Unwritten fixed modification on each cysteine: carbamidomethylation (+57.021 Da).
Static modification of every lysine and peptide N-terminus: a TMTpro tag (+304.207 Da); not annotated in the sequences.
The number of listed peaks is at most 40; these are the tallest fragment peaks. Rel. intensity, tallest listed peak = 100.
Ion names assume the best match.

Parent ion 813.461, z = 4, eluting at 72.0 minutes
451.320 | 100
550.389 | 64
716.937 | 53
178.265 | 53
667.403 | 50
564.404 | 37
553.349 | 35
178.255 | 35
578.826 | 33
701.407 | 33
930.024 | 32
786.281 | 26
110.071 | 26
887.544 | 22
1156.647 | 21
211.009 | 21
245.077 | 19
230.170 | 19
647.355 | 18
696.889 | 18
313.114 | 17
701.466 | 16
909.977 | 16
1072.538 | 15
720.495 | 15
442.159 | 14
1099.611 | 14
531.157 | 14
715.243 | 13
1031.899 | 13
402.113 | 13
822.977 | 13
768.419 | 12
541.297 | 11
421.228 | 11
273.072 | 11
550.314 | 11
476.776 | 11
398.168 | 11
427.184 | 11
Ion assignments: 451.320: y1 +K, 564.404: y2 +L, 701.466: y3 +H, 887.544: y4 +W, 550.314: y6++ +PD, 1156.647: y7 +G, 578.826: y7++, 647.355: y8++ +H, 696.889: y9++ +V, 909.977: y13++, 553.349: b5++, 667.403: b7++ +ID, 716.937: b8++ +V, 822.977: b10++ +PD, 930.024: b12++ +VD, 427.184: DVPD internal, 110.071: imm H
Leading candidate: GPKVDIDVPDVDVHGPDWHLK
Confidence: very high, 99%
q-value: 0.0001; Taxon: Mus musculus; Neutral mass: 3249.815 Da

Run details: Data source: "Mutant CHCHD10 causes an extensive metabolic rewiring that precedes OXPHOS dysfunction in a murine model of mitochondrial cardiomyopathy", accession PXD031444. Organism: Mus musculus. Sample conditions: material: heart. The proteins were cleaved with trypsin. Instrument used: Orbitrap Fusion Lumos. Fragmentation used: HCD.